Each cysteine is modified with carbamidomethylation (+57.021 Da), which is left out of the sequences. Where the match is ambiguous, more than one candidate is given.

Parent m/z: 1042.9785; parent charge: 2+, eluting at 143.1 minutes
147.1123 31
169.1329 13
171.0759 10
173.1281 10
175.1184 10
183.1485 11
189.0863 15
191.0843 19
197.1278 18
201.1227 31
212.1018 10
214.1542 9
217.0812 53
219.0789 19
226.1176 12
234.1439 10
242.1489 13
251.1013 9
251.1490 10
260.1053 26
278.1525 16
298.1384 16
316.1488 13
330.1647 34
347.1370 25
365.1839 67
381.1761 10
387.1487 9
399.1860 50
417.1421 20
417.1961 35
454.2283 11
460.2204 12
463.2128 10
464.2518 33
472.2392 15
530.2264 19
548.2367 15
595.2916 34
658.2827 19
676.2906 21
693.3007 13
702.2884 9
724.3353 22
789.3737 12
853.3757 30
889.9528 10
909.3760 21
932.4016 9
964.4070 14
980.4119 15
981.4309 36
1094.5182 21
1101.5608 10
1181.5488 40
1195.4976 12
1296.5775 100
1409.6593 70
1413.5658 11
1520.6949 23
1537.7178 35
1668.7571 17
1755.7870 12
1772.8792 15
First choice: TDLSMQIDSLQEEMVSMK
Match probability: 99%
Could also be: none in contention
Molecular formula: C85H145N21O33S3; Precursor error: -2.5 ppm; Explained intensity: 78%; Cleavages seen: 16 of 17; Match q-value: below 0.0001; Protein: Keratin, type I cytoskeletal 13-like (LOC115576003, A0A671WE89); Protein positions: 219-236; Taxon: Sparus aurata
Labelled peaks: y11 1296.5775, y12 1409.6593, y3 365.1839, b2 217.0812, b4-H2O 399.1860, y10 1181.5488, y8 981.4309, b4 417.1961, y13 1537.7178, y5 595.2916, b3 330.1647, y4 464.2518, internal LS 201.1227, y1 147.1123, y7 853.3757, internal MQ 260.1053, internal SMQ 347.1370, y13-NH3 1520.6949, y6 724.3353, y9 1094.5182, b6 676.2906, internal SM 219.0789, b5-H2O 530.2264, b6-H2O 658.2827, internal SM-CO 191.0843, y14 1668.7571, internal DLS-H2O 298.1384, y2 278.1525, b5 548.2367, a2 189.0863, y8-NH3 964.4070, internal DLS 316.1488, internal QI 242.1489, y15 1755.7870, b7 789.3737, internal LSMQ 460.2204, internal LS-CO 173.1281, internal QEE 387.1487, internal QI-CO 214.1542

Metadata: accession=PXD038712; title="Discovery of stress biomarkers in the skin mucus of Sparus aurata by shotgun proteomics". The sample was taken from Sparus aurata. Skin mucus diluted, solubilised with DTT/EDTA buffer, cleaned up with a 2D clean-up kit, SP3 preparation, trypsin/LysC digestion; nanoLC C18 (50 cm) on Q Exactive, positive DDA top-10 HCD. Conditions of this sample: material: skin mucus; treatment: hypoxia. The digest was prepared with trypsin. Instrument: Q Exactive.